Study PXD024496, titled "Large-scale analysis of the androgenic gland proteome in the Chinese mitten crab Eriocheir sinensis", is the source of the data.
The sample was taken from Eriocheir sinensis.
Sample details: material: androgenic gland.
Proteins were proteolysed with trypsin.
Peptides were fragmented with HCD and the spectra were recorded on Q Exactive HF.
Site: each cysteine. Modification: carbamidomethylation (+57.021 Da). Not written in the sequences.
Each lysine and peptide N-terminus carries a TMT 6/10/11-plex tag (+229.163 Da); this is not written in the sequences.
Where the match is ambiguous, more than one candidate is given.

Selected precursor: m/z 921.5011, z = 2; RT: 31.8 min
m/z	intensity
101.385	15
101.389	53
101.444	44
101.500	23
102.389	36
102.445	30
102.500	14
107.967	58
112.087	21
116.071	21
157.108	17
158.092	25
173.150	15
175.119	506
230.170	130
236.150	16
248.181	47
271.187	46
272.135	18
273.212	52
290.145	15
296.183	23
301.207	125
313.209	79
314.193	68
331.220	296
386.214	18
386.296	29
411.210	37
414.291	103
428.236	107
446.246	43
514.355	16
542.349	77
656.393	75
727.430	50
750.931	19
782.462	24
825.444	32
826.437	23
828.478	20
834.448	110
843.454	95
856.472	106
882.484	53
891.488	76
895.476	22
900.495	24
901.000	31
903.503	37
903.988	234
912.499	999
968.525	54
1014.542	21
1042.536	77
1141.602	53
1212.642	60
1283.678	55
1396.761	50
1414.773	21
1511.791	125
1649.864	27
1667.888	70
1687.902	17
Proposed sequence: ALQNAEGEVAALN(deam)RR
Match probability: 0.99
PTMs: deamidation on N13; Formula: C74[13C]4H133N24[15N]O26; Error: -4.4 ppm; Bonds covered: 13 of 14; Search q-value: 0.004; From protein: Tropomyosin (A4URH3); Position in protein: 77-91; Residues the ladder does not order: G7-E8
Ion assignments: y1 = 175.119; y2 = 331.220; y3 = 446.246; b1 = 301.207; b2 = 414.291; b3 = 542.349; b4 = 656.393; b5 = 727.430; b6 = 856.472; b8 = 1042.536; b9 = 1141.602; b10 = 1212.642; b11 = 1283.678; b12 = 1396.761; b13 = 1511.791; b14 = 1667.888; b14(2+) = 834.448; y1-H2O = 157.108; y1-NH3 = 158.092; y2-H2O = 313.209; y2-NH3 = 314.193; y3-H2O = 428.236; y9-H2O = 968.525; b7-H2O = 895.476; b14-H2O(2+) = 825.444; a1 = 273.212; a2 = 386.296; a3 = 514.355; a6 = 828.478; a8 = 1014.542; parent-H2O(2+) = 912.499; int. N(deam)R = 272.135; imm(R-NH3) = 112.087; cleaved tag = 230.170